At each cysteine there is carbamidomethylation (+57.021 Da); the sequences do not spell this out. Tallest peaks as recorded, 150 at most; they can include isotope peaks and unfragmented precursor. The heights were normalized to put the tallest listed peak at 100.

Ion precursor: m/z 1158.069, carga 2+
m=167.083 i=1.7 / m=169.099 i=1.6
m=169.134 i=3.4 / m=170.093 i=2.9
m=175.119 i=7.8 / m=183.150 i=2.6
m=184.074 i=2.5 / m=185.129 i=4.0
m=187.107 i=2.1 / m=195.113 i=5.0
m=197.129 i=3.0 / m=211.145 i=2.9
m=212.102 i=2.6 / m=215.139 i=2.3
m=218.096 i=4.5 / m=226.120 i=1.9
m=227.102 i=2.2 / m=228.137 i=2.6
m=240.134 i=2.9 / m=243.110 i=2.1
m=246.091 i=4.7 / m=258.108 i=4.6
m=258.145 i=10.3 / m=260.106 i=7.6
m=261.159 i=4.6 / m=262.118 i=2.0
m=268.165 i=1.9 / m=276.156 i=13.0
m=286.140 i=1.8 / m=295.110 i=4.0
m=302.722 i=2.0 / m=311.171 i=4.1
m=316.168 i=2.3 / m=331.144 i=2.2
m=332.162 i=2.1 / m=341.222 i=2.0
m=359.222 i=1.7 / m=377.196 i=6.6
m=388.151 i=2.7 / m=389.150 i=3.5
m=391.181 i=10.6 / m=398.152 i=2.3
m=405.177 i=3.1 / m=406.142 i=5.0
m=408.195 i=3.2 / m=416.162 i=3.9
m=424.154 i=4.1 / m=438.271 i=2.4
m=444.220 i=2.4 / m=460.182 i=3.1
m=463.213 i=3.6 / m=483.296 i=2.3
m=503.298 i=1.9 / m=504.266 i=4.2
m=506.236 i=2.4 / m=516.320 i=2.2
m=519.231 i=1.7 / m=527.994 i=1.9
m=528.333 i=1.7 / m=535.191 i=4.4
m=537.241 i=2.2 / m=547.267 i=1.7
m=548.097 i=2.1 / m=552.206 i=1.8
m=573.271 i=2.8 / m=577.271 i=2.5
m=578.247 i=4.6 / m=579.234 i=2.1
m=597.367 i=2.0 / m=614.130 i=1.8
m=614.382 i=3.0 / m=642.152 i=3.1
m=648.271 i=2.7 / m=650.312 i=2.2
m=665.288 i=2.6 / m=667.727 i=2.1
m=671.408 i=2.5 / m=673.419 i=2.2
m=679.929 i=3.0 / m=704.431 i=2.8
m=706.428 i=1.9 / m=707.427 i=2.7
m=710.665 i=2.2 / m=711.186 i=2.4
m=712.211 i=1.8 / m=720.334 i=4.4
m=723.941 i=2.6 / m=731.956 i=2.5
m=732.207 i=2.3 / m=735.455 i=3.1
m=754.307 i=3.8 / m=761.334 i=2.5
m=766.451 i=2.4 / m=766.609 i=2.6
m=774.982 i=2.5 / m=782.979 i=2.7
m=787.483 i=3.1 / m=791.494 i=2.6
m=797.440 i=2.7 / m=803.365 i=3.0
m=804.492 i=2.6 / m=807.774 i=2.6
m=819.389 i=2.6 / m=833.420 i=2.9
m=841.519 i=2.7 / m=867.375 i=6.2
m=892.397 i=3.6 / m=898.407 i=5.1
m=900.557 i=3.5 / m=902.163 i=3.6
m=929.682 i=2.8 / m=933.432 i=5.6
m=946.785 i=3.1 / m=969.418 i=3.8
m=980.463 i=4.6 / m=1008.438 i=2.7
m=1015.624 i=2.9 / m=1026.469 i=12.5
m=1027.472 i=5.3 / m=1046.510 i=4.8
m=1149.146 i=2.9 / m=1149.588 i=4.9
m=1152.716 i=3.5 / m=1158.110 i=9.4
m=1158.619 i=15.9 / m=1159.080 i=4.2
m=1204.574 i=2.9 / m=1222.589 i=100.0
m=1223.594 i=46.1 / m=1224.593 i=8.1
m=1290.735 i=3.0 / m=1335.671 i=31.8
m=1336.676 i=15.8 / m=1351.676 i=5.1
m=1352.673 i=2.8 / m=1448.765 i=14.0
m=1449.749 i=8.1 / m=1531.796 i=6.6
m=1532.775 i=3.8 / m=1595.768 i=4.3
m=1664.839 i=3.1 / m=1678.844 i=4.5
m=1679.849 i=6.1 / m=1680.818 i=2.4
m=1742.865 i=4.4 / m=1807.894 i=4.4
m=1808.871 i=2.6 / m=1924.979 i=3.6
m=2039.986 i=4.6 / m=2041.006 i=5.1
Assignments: 175.119 (y1 +R); 377.196 (y3 +AM); 506.236 (y4 +E); 577.271 (y5 +A); 898.407 (y8 +SSF); 1026.469 (y10 +GA); 1222.589 (y12 +PV); 1335.671 (y13 +L); 1448.765 (y14 +I); 1742.865 (y16 +FM[Oxidation]); 185.129 (b2 +LA); 316.168 (b3 +M); 573.271 (b5 +QE); 720.334 (b6 +F); 867.375 (b7 +M[Oxidation]); 980.463 (b8 +I); 1204.574 (y12-H2O); 1531.796 (y15-CH4SO); 1807.894 (y17-CH4SO); 169.134 (internal PV-CO); 183.150 (internal LP-CO); 197.129 (internal PV); 211.145 (internal LP); 258.108 (internal QE); 260.106 (internal MQ); 295.110 (internal FM[Oxidation]); 331.144 (internal AMQ); 389.150 (internal MQE); 405.177 (internal QEF); 406.142 (internal EFM[Oxidation]-H2O); 408.195 (internal FM[Oxidation]I); 424.154 (internal EFM[Oxidation]); 537.241 (internal EFM[Oxidation]I); 1027.472 (y10 M+1); 1223.594 (y12 M+1); 1224.593 (y12 M+2); 1336.676 (y13 M+1)
Call: LAMQEFM[Oxidation]ILPVGASSFAEAMR
Chance of being right: 99%
Modifications: oxidation on M7
Formula: C102H163N25O30S3
Explained intensity: 48%
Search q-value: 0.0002
Protein's organism: Caenorhabditis elegans

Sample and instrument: The study covers Caenorhabditis elegans and Homo sapiens. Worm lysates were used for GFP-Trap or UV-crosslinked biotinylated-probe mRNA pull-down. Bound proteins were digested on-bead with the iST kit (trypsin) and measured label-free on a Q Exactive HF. Digested with trypsin. Spectra were recorded on Q Exactive HF using HCD fragmentation.